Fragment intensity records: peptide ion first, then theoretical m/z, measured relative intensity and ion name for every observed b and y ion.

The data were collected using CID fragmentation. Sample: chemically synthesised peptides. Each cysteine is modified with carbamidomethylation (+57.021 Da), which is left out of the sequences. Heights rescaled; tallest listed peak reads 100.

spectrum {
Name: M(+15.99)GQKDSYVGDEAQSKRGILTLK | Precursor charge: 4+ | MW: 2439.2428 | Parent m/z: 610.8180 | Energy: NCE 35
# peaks
- mz 181.1259 intens 1 <y3++>
- mz 205.0641 intens 1 <b2>
- mz 231.1125 intens 1 <b4++>
- mz 260.1969 intens 1 <y2>
- mz 267.5166 intens 1 <y7+++>
- mz 288.6259 intens 1 <b5++>
- mz 294.2100 intens 1 <y5++>
- mz 310.2149 intens 1 <y8+++>
- mz 322.7207 intens 1 <y6++>
- mz 332.1420 intens 1 <b6++>
- mz 333.1227 intens 1 <b3>
- mz 339.2256 intens 1 <y9+++>
- mz 361.2445 intens 1 <y3>
- mz 381.9118 intens 1 <y10+++>
- mz 400.7713 intens 2 <y7++>
- mz 413.6736 intens 4 <b7++>
- mz 461.2177 intens 1 <b4>
- mz 463.2078 intens 2 <b8++>
- mz 464.8188 intens 1 <y8++>
- mz 474.3286 intens 1 <y4>
- mz 486.9473 intens 3 <y13+++>
- mz 491.7186 intens 1 <b9++>
- mz 505.9545 intens 7 <y14+++>
- mz 508.3347 intens 2 <y9++>
- mz 547.5789 intens 1 <b15+++>
- mz 549.2321 intens 2 <b10++>
- mz 572.3641 intens 4 <y10++>
- mz 576.2446 intens 2 <b5>
- mz 587.4127 intens 1 <y5>
- mz 593.3317 intens 3 <y16+++>
- mz 599.6126 intens 2 <b16+++>
- mz 613.7534 intens 1 <b11++>
- mz 618.6198 intens 1 <b17+++>
- mz 622.3424 intens 1 <y17+++>
- mz 644.4341 intens 1 <y6>
- mz 649.2719 intens 1 <b12++>
- mz 656.3145 intens 1 <b18+++>
- mz 663.2767 intens 5 <b6>
- mz 672.4039 intens 10 <y12++>
- mz 694.0091 intens 2 <b19+++>
- mz 703.3831 intens 2 <y19+++>
- mz 713.3012 intens 1 <b13++>
- mz 727.6917 intens 1 <b20+++>
- mz 729.9174 intens 8 <y13++>
- mz 746.0693 intens 1 <y20+++>
- mz 756.8172 intens 2 <b14++>
- mz 758.4281 intens 100 <y14++>
- mz 765.3864 intens 5 <b21+++>
- mz 807.9623 intens 24 <y15++>
- mz 826.3400 intens 19 <b7>
- mz 889.4940 intens 1 <y16++>
- mz 925.4084 intens 3 <b8>
- mz 927.4260 intens 1 <b17++>
- mz 928.6302 intens 1 <y8>
- mz 933.0100 intens 1 <y17++>
- mz 982.4299 intens 1 <b9>
- mz 990.5234 intens 1 <y18++>
- mz 1015.6622 intens 1 <y9>
- mz 1040.5100 intens 1 <b19++>
- mz 1054.5709 intens 1 <y19++>
- mz 1091.0338 intens 1 <b20++>
- mz 1097.4568 intens 1 <b10>
- mz 1118.6002 intens 1 <y20++>
- mz 1226.4994 intens 1 <b11>
- mz 1297.5365 intens 1 <b12>
- mz 1515.8489 intens 1 <y14>
}

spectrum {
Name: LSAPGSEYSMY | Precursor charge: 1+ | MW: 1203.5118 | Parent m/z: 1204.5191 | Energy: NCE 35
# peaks
- mz 369.2133 intens 1 <b4>
- mz 400.1537 intens 1 <y3>
- mz 426.2347 intens 1 <b5>
- mz 513.2667 intens 1 <b6>
- mz 563.2170 intens 1 <y4>
- mz 642.3093 intens 3 <b7>
- mz 692.2596 intens 2 <y5>
- mz 779.2916 intens 1 <y6>
- mz 805.3727 intens 5 <b8>
- mz 836.3131 intens 1 <y7>
- mz 892.4047 intens 5 <b9>
- mz 933.3658 intens 100 <y8>
- mz 1004.4030 intens 29 <y9>
- mz 1023.4452 intens 14 <b10>
- mz 1091.4351 intens 1 <y10>
}

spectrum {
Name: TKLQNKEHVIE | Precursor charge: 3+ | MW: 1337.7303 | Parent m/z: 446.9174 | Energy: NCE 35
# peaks
- mz 148.0604 intens 22 <y1>
- mz 230.1499 intens 10 <b2>
- mz 236.1499 intens 1 <b4++>
- mz 249.1396 intens 1 <y4++>
- mz 261.1445 intens 20 <y2>
- mz 293.1714 intens 1 <b5++>
- mz 343.2340 intens 4 <b3>
- mz 360.2129 intens 9 <y3>
- mz 377.7083 intens 2 <y6++>
- mz 421.7402 intens 2 <b7++>
- mz 471.2926 intens 2 <b4>
- mz 490.2696 intens 27 <b8++>
- mz 497.2718 intens 2 <y4>
- mz 498.7591 intens 2 <y8++>
- mz 539.8038 intens 78 <b9++>
- mz 555.3011 intens 61 <y9++>
- mz 585.3355 intens 2 <b5>
- mz 596.3458 intens 100 <b10++>
- mz 619.3486 intens 3 <y10++>
- mz 626.3144 intens 2 <y5>
- mz 713.4304 intens 1 <b6>
- mz 754.4094 intens 1 <y6>
- mz 842.4730 intens 1 <b7>
- mz 868.4523 intens 1 <y7>
- mz 979.5320 intens 1 <b8>
}

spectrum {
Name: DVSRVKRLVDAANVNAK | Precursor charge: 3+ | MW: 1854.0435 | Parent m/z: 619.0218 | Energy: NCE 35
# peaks
- mz 215.1026 intens 2 <b2>
- mz 216.1343 intens 1 <y4++>
- mz 218.1499 intens 8 <y2>
- mz 273.1557 intens 1 <y5++>
- mz 279.1557 intens 1 <b5++>
- mz 302.1347 intens 1 <b3>
- mz 332.1928 intens 6 <y3>
- mz 343.2032 intens 2 <b6++>
- mz 344.1928 intens 1 <y7++>
- mz 421.2538 intens 7 <b7++>
- mz 431.2613 intens 6 <y4>
- mz 451.2405 intens 1 <y9++>
- mz 458.2358 intens 6 <b4>
- mz 507.7826 intens 4 <y10++>
- mz 527.3300 intens 22 <b9++>
- mz 545.3042 intens 10 <y5>
- mz 557.3042 intens 8 <b5>
- mz 584.8435 intens 71 <b10++>
- mz 585.8331 intens 73 <y11++>
- mz 620.3621 intens 1 <b11++>
- mz 649.8806 intens 2 <y12++>
- mz 655.8806 intens 16 <b12++>
- mz 685.3992 intens 8 <b6>
- mz 687.3784 intens 39 <y7>
- mz 699.4148 intens 11 <y13++>
- mz 712.9020 intens 100 <b13++>
- mz 762.4363 intens 47 <b14++>
- mz 777.4653 intens 12 <y14++>
- mz 802.4053 intens 15 <y8>
- mz 819.4577 intens 99 <b15++>
- mz 841.5002 intens 54 <b7>
- mz 854.9763 intens 87 <b16++>
- mz 870.5156 intens 3 <y16++>
- mz 901.4738 intens 3 <y9>
- mz 954.5844 intens 1 <b8>
- mz 1014.5579 intens 3 <y10>
- mz 1053.6527 intens 1 <b9>
- mz 1168.6797 intens 1 <b10>
- mz 1170.6589 intens 1 <y11>
- mz 1239.7168 intens 1 <b11>
- mz 1310.7539 intens 1 <b12>
}

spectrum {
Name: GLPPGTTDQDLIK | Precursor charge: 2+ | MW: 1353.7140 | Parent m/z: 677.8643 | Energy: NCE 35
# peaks
- mz 260.1969 intens 1 <y2>
- mz 268.1656 intens 1 <b3>
- mz 365.2183 intens 1 <b4>
- mz 366.2003 intens 1 <y6++>
- mz 373.2809 intens 1 <y3>
- mz 416.7242 intens 1 <y7++>
- mz 422.2398 intens 1 <b5>
- mz 467.2480 intens 1 <y8++>
- mz 488.3079 intens 1 <y4>
- mz 523.2875 intens 1 <b6>
- mz 592.8115 intens 100 <y11++>
- mz 616.3665 intens 1 <y5>
- mz 624.3351 intens 1 <b7>
- mz 649.3535 intens 1 <y12++>
- mz 731.3934 intens 1 <y6>
- mz 739.3621 intens 1 <b8>
- mz 832.4411 intens 1 <y7>
- mz 867.4207 intens 1 <b9>
- mz 933.4888 intens 1 <y8>
- mz 982.4476 intens 1 <b10>
- mz 990.5102 intens 1 <y9>
- mz 1087.5630 intens 2 <y10>
- mz 1095.5317 intens 1 <b11>
- mz 1184.6157 intens 1 <y11>
- mz 1208.6157 intens 1 <b12>
}

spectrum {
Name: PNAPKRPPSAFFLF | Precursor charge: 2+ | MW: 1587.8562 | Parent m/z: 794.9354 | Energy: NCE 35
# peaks
- mz 279.1703 intens 2 <y2>
- mz 283.1401 intens 9 <b3>
- mz 380.1928 intens 1 <b4>
- mz 426.2387 intens 1 <y3>
- mz 473.2669 intens 1 <b9++>
- mz 508.2878 intens 5 <b5>
- mz 508.7854 intens 5 <b10++>
- mz 541.2951 intens 1 <y9++>
- mz 573.3071 intens 3 <y4>
- mz 582.3196 intens 11 <b11++>
- mz 605.3426 intens 2 <y10++>
- mz 644.3442 intens 1 <y5>
- mz 653.8690 intens 10 <y11++>
- mz 655.8538 intens 37 <b12++>
- mz 664.3889 intens 26 <b6>
- mz 689.3875 intens 19 <y12++>
- mz 712.3959 intens 100 <b13++>
- mz 731.3763 intens 2 <y6>
- mz 746.4090 intens 23 <y13++>
- mz 761.4417 intens 5 <b7>
- mz 828.4291 intens 1 <y7>
- mz 858.4944 intens 1 <b8>
- mz 925.4818 intens 26 <y8>
- mz 945.5265 intens 2 <b9>
- mz 1016.5636 intens 8 <b10>
- mz 1081.5829 intens 10 <y9>
- mz 1163.6320 intens 9 <b11>
- mz 1209.6779 intens 2 <y10>
- mz 1306.7307 intens 21 <y11>
- mz 1310.7004 intens 6 <b12>
- mz 1377.7678 intens 2 <y12>
- mz 1423.7844 intens 1 <b13>
}

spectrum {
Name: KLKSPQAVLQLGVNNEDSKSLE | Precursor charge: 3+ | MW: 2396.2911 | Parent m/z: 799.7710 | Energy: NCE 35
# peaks
- mz 229.1603 intens 1 <b4++>
- mz 238.6394 intens 1 <y4++>
- mz 242.1863 intens 6 <b2>
- mz 261.1445 intens 7 <y2>
- mz 282.1554 intens 1 <y5++>
- mz 339.6689 intens 1 <y6++>
- mz 348.1765 intens 4 <y3>
- mz 370.2813 intens 6 <b3>
- mz 377.2345 intens 2 <b7++>
- mz 404.1902 intens 2 <y7++>
- mz 426.7687 intens 15 <b8++>
- mz 457.3133 intens 5 <b4>
- mz 461.2116 intens 4 <y8++>
- mz 476.2715 intens 9 <y4>
- mz 483.3108 intens 20 <b9++>
- mz 518.2331 intens 3 <y9++>
- mz 547.3400 intens 24 <b10++>
- mz 554.3661 intens 5 <b5>
- mz 563.3035 intens 19 <y5>
- mz 567.7673 intens 5 <y10++>
- mz 596.2780 intens 5 <y11++>
- mz 603.8821 intens 74 <b11++>
- mz 632.3928 intens 17 <b12++>
- mz 652.8201 intens 8 <y12++>
- mz 678.3304 intens 26 <y6>
- mz 681.9270 intens 88 <b13++>
- mz 682.4246 intens 88 <b6>
- mz 716.8494 intens 8 <y13++>
- mz 738.9485 intens 30 <b14++>
- mz 753.4617 intens 10 <b7>
- mz 773.3914 intens 17 <y14++>
- mz 795.9699 intens 1 <b15++>
- mz 807.3730 intens 7 <y7>
- mz 822.9256 intens 1 <y15++>
- mz 852.5302 intens 33 <b8>
- mz 858.4442 intens 1 <y16++>
- mz 860.4912 intens 30 <b16++>
- mz 918.0047 intens 60 <b17++>
- mz 921.4160 intens 22 <y8>
- mz 922.4734 intens 12 <y17++>
- mz 961.5208 intens 35 <b18++>
- mz 965.6143 intens 24 <b9>
- mz 970.9998 intens 13 <y18++>
- mz 1014.5158 intens 7 <y19++>
- mz 1025.5682 intens 73 <b19++>
- mz 1035.4589 intens 54 <y9>
- mz 1069.0842 intens 65 <b20++>
- mz 1078.5634 intens 12 <y20++>
- mz 1093.6729 intens 17 <b10>
- mz 1125.6262 intens 100 <b21++>
- mz 1134.5273 intens 29 <y10>
- mz 1191.5488 intens 60 <y11>
- mz 1206.7568 intens 9 <b11>
- mz 1263.7783 intens 4 <b12>
- mz 1304.6328 intens 16 <y12>
- mz 1362.8468 intens 3 <b13>
- mz 1432.6914 intens 4 <y13>
- mz 1476.8896 intens 1 <b14>
- mz 1545.7755 intens 3 <y14>
- mz 1590.9326 intens 1 <b15>
- mz 1644.8439 intens 1 <y15>
- mz 1715.8810 intens 1 <y16>
- mz 1835.0022 intens 1 <b17>
- mz 1940.9923 intens 1 <y18>
}